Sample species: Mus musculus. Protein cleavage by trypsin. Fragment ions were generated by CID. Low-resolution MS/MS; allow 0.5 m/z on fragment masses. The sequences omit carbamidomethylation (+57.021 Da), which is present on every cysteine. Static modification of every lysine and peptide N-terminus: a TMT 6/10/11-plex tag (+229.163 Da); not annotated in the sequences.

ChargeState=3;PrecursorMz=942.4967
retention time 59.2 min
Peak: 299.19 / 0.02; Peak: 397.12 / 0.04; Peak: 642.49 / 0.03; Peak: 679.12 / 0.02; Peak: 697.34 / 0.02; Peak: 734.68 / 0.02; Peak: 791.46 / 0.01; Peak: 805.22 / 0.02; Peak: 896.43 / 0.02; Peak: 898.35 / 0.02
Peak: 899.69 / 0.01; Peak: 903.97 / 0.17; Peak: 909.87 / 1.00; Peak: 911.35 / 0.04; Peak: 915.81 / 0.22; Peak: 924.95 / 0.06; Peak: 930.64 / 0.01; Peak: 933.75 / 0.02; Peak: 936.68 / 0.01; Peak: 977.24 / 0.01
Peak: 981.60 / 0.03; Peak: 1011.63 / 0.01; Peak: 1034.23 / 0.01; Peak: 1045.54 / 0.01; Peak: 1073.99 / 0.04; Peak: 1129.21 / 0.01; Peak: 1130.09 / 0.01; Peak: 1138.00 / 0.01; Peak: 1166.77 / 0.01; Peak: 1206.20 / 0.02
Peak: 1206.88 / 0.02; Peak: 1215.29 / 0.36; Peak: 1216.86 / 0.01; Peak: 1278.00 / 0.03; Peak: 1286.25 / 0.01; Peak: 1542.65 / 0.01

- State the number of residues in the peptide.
  25 residues long.

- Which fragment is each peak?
  397.12 → b1
642.49 → y12^2+
896.43 → y17^2+
909.87 → parent-H3PO4^3+
915.81 → y18-H2O^2+
924.95 → y18^2+
981.60 → y19^2+
1073.99 → y21^2+
1206.20 → y24-H2O^2+
1215.29 → y24^2+
1278.00 → b23^2+
1542.65 → b13

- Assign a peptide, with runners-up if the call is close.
  S[Phospho]PGQGQLGPLLGQPQPRPPPQGGPR, high, 99%

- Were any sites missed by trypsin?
  No, none.